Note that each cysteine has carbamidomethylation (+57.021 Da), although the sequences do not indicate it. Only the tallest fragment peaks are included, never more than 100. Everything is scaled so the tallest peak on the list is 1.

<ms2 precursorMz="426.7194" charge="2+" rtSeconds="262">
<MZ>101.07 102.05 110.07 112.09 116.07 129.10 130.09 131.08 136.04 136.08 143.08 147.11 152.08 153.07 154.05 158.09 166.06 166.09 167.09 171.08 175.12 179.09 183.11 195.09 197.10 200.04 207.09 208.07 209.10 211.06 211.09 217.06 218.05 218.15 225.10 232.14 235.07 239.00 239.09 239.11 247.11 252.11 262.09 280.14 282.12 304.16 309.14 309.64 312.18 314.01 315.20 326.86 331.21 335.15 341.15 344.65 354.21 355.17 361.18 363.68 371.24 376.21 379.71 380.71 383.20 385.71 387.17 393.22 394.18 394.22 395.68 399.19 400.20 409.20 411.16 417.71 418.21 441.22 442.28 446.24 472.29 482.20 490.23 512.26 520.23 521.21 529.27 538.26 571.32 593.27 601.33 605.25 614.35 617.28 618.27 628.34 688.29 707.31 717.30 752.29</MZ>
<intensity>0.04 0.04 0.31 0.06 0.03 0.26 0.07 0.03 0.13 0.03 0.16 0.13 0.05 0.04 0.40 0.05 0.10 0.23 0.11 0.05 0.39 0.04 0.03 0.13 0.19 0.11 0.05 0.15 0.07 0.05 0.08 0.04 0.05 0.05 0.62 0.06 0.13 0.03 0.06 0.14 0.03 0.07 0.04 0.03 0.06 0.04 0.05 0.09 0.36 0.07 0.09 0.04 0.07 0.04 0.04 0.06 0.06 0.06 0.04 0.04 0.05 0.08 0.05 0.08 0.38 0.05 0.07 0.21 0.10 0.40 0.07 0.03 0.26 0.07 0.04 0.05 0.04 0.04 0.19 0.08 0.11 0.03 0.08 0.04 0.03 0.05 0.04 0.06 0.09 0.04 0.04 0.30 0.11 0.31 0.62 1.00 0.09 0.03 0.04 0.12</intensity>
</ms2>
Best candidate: SHGEAPVR (0.99)
Molecular formula: C35H57N13O12; Calculated mass: 851.4250 Da; Precursor mass error: -0.8 ppm; Explained intensity: 31%; Bond coverage: 6 of 7; Protein match: Succinate dehydrogenase flavoprotein subunit (C0Q91_20825, D6B3C1); Location: 122-129; Order taken from the database: P6-V7
Fragment assignments: [(102.05, "imm(E)"), (110.07, "imm(H)"), (112.09, "imm(R-NH3)"), (158.09, "y1-NH3"), (175.12, "y1"), (197.10, "a2"), (207.09, "b2-H2O"), (225.10, "b2"), (282.12, "b3"), (354.21, "y3-NH3"), (371.24, "y3"), (383.20, "y7(2+)"), (411.16, "b4"), (417.71, "parent-H2O(2+)"), (418.21, "parent-NH3(2+)"), (442.28, "y4"), (482.20, "b5"), (571.32, "y5"), (628.34, "y6")]
Probably co-isolated: M(ox)NM(ox)DGVR/2 at m/z 427.68, with b2 262.09, y3 331.21, y4 446.24, y5 593.27, y6 707.31

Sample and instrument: Peptides were generated by digestion with trypsin. Setup: Orbitrap Exploris 480, HCD.